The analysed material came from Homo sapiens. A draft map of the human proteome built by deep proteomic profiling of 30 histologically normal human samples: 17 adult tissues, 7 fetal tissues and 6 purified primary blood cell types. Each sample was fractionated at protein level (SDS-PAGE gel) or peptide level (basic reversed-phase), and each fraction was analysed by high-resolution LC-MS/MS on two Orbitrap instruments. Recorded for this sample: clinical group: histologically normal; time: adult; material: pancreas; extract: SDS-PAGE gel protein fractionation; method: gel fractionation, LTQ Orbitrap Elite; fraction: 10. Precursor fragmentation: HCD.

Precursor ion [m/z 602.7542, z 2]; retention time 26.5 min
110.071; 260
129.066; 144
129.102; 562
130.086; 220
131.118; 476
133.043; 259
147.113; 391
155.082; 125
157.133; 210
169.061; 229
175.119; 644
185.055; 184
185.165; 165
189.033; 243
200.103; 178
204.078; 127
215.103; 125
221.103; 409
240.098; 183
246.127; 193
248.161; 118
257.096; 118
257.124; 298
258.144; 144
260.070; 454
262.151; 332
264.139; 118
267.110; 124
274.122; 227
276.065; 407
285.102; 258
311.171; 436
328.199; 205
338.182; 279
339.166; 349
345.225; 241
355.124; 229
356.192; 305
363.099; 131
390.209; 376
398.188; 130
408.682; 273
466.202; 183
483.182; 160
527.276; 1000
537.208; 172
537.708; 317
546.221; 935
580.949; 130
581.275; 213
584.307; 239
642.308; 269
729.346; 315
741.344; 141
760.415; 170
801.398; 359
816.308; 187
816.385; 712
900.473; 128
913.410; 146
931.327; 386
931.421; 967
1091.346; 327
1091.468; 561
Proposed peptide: IC(+57.02)DSSDHQSR 0.99
Monoisotopic mass: 1203.4938 Da; Precursor error: -0.0 ppm; Cleavages seen: 7 of 9; Protein match: CUB and zona pellucida-like domain-containing protein 1 (CUZD1, Q86UP6); Position in protein: 502-511; Taxon: Homo sapiens; Measured neutral mass: 1203.494 Da; Order taken from the database: S4-D6
Peak labels:
  527.276 y4
  546.221 y9^2
  175.119 y1
  390.209 y3
  262.151 y2
  537.708 y9-17^2
  408.682 y7^2
  110.071 imm H
  133.043 imm C(cam)
  274.122 b2
  246.127 a2
  466.202 y8^2
  537.208 y9-18^2
  363.099 internal C(+57.02)DS